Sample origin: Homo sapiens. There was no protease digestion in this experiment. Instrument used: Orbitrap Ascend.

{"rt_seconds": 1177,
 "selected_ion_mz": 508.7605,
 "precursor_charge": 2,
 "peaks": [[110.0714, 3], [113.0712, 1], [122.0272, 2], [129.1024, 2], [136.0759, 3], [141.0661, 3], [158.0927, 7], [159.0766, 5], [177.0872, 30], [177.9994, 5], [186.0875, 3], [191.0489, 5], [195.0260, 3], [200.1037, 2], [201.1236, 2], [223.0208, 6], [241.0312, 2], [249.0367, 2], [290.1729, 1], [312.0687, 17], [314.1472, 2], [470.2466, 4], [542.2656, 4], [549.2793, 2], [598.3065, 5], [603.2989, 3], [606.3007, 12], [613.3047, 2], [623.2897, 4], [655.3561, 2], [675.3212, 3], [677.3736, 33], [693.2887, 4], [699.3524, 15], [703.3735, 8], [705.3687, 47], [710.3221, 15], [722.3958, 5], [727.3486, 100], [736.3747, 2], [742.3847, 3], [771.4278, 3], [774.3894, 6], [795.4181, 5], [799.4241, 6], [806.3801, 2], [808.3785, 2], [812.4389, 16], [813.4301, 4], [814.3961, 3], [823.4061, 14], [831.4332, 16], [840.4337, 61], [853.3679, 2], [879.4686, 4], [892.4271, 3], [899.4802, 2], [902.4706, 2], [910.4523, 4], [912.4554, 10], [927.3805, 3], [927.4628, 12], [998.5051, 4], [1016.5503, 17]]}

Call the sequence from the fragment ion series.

Since the precursor at m/z 508.7605 has charge 2+, its neutral mass is 1015.506 Da.

y ladder, read from the C-terminal end, beginning with water plus a proton (19.018):
y2 177.0872: +158.0694 = a gap that could be A + S, or G + T
y3 290.1729: +113.0857 = L/I
y ion 703.3735: +413.2006 = an unassigned stretch
y ion 831.4332: +128.0597 = Q
y ion 902.4706: +71.0374 = A
Whole peptide (MH+) minus the last y ion: 114.04 = N

b series, read from the N-terminus, starting from a proton (1.007):
b2 186.0875: +185.0802 = a gap that could be A + N, or G + Q
b3 314.1472: +128.0597 = Q
b4 470.2466: +156.0994 = R
b5 598.3065: +128.0599 = Q
b6 727.3486: +129.0421 = E
b7 840.4337: +113.0851 = L/I
b8 927.4628: +87.0291 = S
The whole peptide (MH+ - H2O) lies 71.04 above the last b ion, matching A

The peptide NAQRQEISA is the match, with a theoretical mass of 1015.505 Da. Note that the steps do not separate L from I.

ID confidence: almost certain
Fragment assignments:
* 177.09 = y2
* 290.17 = y3
* 703.37 = y6
* 831.43 = y7
* 902.47 = y8
* 186.09 = b2
* 314.15 = b3
* 470.25 = b4
* 598.31 = b5
* 727.35 = b6
* 840.43 = b7
* 927.46 = b8
* 159.08 = y2-H2O
* 813.43 = y7-H2O
* 710.32 = b6-NH3
* 823.41 = b7-NH3
* 158.09 = a2
* 699.35 = a6
* 812.44 = a7
* 200.10 = int(AQ)
* 201.12 = int(IS)
* 542.27 = int(QRQE)